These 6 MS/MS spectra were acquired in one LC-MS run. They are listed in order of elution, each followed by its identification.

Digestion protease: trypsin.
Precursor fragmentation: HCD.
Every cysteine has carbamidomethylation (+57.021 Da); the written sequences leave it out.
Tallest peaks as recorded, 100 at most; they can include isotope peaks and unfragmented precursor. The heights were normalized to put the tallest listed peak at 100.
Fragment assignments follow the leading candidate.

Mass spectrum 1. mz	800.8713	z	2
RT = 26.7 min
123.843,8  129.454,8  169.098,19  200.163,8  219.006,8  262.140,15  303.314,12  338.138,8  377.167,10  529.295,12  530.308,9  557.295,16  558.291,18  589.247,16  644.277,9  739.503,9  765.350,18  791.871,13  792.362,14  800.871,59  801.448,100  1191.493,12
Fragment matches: y2 at 262.140, y3 at 377.167, y5 at 589.247, y13++ at 765.350, b2 at 169.098, prec-H2O++ at 791.871, prec-NH3++ at 792.362, prec++ at 800.871
Peptide call: APLEDDDKKPDDDK (good, 90%)
PTMs: none
Explained intensity: 41%
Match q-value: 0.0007

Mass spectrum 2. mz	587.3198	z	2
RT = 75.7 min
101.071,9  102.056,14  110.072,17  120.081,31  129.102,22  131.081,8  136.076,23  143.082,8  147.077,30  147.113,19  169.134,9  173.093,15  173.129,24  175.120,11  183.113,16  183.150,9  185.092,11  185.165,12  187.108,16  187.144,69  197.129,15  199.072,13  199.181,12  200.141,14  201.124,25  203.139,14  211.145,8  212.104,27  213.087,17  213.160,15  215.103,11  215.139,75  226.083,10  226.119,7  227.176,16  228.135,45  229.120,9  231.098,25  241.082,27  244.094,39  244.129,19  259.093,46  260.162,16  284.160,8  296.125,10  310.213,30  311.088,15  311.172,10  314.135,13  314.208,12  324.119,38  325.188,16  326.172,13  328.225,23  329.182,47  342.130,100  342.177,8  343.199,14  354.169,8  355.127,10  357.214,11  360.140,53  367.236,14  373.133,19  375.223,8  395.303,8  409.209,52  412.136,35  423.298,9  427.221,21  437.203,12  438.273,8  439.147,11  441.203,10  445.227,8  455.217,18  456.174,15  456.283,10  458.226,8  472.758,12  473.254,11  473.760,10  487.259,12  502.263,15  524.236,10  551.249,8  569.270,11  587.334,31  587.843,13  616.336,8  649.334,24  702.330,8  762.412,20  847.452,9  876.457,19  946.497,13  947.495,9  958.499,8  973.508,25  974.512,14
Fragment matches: y1 at 175.120, y4 at 502.263, y5 at 649.334, y6 at 762.412, y7 at 876.457, y8 at 973.508, y8++ at 487.259, b2 at 201.124, b2-H2O at 183.113, a2 at 173.129, E immonium at 102.056, F immonium at 120.081, y8 13C at 974.512
Peptide call: VTPNLFTPER (good, 90%)
PTMs: none
Explained intensity: 13%
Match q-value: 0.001

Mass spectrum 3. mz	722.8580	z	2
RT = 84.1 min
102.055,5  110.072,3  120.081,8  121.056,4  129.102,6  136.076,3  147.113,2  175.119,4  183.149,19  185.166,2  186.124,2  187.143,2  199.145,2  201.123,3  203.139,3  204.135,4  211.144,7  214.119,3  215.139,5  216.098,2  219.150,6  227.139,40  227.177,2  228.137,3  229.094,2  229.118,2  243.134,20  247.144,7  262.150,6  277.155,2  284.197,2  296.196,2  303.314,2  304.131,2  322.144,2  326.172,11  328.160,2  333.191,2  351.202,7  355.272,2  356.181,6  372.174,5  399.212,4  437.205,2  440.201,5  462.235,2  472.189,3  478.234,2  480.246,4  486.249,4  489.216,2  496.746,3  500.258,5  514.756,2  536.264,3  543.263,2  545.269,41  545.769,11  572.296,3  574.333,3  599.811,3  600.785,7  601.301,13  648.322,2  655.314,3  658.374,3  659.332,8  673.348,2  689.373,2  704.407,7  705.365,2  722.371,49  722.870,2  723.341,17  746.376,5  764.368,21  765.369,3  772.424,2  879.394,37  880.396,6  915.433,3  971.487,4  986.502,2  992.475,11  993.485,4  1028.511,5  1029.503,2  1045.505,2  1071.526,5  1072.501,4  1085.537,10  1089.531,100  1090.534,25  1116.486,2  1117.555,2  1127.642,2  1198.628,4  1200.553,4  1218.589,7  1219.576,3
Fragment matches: y1 at 175.119, y2 at 262.150, y3 at 399.212, y4 at 500.258, y5 at 601.301, y6 at 764.368, y7 at 879.394, y7++ at 440.201, y8 at 992.475, y8++ at 496.746, y9 at 1089.531, y9++ at 545.269, b2 at 227.139, b3 at 356.181, y9-H2O at 1071.526, y9-NH3 at 1072.501, y9-H2O++ at 536.264, y10-H2O at 1200.553, y10-H2O++ at 600.785, a2 at 199.145, internal PI-CO at 183.149, internal ID-CO at 201.123, internal PI at 211.144, internal LE-CO at 215.139, internal ID at 229.118, internal LE at 243.134, internal PID at 326.172, E immonium at 102.055, H immonium at 110.072, Y immonium at 136.076, y9++ 13C at 545.769, y6 13C at 765.369, y7 13C at 880.396, y8 13C at 993.485, y9 13C at 1090.534
Peptide call: [Acetyl]-ALEPIDYTTHSR (firm, 99%)
PTMs: acetylation on the N-terminus
Explained intensity: 62%
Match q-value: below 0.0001

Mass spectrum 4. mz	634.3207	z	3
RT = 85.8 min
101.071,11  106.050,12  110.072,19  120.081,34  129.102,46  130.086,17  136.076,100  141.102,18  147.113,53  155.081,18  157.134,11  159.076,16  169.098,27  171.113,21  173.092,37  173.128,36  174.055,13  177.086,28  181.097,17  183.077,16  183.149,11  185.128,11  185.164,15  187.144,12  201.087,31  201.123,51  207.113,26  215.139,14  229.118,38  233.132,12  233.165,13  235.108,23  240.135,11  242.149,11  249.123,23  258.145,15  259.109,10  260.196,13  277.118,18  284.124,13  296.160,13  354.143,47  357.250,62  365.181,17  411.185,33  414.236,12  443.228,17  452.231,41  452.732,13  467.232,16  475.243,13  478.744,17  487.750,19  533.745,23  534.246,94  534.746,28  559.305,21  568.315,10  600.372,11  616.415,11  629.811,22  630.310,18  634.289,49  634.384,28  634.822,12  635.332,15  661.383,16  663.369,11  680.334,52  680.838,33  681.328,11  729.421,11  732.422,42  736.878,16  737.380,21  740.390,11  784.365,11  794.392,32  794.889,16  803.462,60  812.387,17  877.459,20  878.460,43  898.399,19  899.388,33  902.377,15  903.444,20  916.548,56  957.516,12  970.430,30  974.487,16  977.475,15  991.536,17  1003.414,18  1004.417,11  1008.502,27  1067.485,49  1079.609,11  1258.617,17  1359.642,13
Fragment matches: y1 at 147.113, y2 at 260.196, y3 at 357.250, y5 at 600.372, y6 at 729.421, y11 at 1258.617, y11++ at 629.811, y12++ at 680.334, y13++ at 736.878, y14++ at 794.392, b2 at 201.087, y1-H2O at 129.102, y1-NH3 at 130.086, b2-H2O at 183.077, b3-H2O at 296.160, b4-H2O at 411.185, a2 at 173.092, y11++ 13C at 630.310, y12++ 13C at 680.838, y13++ 13C at 737.380, y14++ 13C at 794.889
Peptide call: EALDLTGDEDLEKDPIK (firm, 99%)
PTMs: none
Explained intensity: 24%
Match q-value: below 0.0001

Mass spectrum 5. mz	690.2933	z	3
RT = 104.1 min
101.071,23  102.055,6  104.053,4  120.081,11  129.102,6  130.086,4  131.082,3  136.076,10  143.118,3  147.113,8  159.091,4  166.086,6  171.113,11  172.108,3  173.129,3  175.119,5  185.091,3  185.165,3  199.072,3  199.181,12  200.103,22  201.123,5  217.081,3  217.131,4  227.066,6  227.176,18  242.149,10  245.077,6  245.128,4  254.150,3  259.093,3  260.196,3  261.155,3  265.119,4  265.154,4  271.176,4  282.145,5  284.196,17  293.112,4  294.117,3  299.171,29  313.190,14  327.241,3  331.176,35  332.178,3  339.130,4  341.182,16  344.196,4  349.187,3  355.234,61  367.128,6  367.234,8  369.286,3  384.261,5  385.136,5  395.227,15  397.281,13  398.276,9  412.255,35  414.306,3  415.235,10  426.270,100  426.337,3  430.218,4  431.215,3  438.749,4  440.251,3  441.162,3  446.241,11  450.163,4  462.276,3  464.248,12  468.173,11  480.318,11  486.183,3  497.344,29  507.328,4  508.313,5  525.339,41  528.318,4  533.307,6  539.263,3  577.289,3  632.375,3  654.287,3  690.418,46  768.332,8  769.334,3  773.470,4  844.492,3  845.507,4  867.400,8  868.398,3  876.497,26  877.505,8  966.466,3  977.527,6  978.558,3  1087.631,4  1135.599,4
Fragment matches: y1 at 147.113, y3 at 261.155, y3++ at 131.082, y5 at 539.263, y6 at 654.287, y7 at 768.332, y8 at 867.400, y9 at 966.466, y1-H2O at 129.102, y1-NH3 at 130.086, a1 at 102.055, Q immonium at 101.071, M immonium at 104.053, F immonium at 120.081, y7 13C at 769.334, y8 13C at 868.398
Peptide call: EQEEEVDDEVVNDMFGGK (good, 90%)
PTMs: none
Explained intensity: 10%
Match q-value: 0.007

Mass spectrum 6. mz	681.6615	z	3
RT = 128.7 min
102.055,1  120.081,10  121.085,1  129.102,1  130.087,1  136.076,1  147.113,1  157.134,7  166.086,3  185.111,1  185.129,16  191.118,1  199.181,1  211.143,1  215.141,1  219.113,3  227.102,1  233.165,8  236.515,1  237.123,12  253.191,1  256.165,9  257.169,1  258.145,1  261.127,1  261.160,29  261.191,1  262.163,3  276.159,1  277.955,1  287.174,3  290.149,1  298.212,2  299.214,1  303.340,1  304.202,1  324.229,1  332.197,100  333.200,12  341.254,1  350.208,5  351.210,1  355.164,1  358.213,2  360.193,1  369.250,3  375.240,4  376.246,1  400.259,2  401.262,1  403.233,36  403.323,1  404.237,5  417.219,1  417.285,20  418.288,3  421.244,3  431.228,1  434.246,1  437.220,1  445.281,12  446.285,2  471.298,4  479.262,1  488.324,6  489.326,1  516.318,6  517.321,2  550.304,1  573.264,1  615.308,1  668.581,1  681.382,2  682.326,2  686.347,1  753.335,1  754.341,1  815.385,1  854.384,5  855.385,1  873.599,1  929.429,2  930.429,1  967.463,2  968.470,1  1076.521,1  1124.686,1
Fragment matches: y1 at 147.113, y2 at 276.159, y6 at 753.335, y7 at 854.384, y8 at 967.463, b5 at 573.264, b6 at 686.347, b7 at 815.385, b8 at 929.429, b9 at 1076.521, y1-H2O at 129.102, y1-NH3 at 130.087, y2-H2O at 258.145, E immonium at 102.055, F immonium at 120.081, F immonium 13C at 121.085, y6 13C at 754.341, y7 13C at 855.385, b8 13C at 930.429, y8 13C at 968.470
Peptide call: APEQFIENFLTNDTFEK (good, 90%)
PTMs: none
Explained intensity: 8%
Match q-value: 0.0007